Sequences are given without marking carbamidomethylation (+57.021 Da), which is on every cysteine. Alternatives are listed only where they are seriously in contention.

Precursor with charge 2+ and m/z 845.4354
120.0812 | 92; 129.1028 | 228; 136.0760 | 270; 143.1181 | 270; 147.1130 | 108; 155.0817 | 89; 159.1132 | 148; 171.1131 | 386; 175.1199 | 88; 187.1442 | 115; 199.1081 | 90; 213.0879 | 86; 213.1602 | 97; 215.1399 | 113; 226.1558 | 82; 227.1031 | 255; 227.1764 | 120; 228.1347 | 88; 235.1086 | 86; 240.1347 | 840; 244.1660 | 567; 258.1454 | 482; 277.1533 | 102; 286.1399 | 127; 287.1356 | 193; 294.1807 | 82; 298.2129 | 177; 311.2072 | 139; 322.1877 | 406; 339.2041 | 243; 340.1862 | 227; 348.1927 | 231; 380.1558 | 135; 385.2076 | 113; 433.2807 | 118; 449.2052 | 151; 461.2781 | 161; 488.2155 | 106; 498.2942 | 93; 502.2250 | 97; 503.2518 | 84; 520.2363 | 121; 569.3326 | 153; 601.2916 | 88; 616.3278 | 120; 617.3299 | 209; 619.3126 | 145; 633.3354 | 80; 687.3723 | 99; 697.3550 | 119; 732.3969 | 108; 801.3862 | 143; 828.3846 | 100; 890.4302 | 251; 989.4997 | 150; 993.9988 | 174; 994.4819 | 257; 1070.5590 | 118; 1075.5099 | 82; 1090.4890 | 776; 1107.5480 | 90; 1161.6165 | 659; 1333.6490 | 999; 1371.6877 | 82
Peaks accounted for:
y1+ +K: 147.1130
y2+ +P: 244.1660
y9+: 1107.5480
y11+ +PE: 1333.6490
b2+ +AV: 171.1131
b3+ +S: 258.1454
y1-H2O+: 129.1028
y2-H2O+: 226.1558
b3-H2O+: 240.1347
b4-H2O+: 339.2041
a2+: 143.1181
int. PEL: 340.1862
int. PELTQQ: 697.3550
immonium F: 120.0812
First choice: AVSVPELTQQMFDPK
Match probability: 99%
Could also be: nothing close
Mods: none
Matched intensity: 37%
Bonds covered: 6 of 14
Order taken from the database: A1-V2, P5-E6, L7-D13

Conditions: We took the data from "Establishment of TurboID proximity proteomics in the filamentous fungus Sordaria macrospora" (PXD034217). This one is from Sordaria macrospora. Sample details: material: mycelium; medium: Sordaria Westergaard's medium with 50 nM biotin and 40 mg/L arginine; time: 4 days growth; treatment: biotin boost 10 µM, 30 min; extract: biotin affinity purification (Strep-Tactin). The proteins were cleaved with trypsin. Instrument of acquisition: Q Exactive HF. Where isotope peaks gave a fragment's charge, it was converted to its singly charged m/z.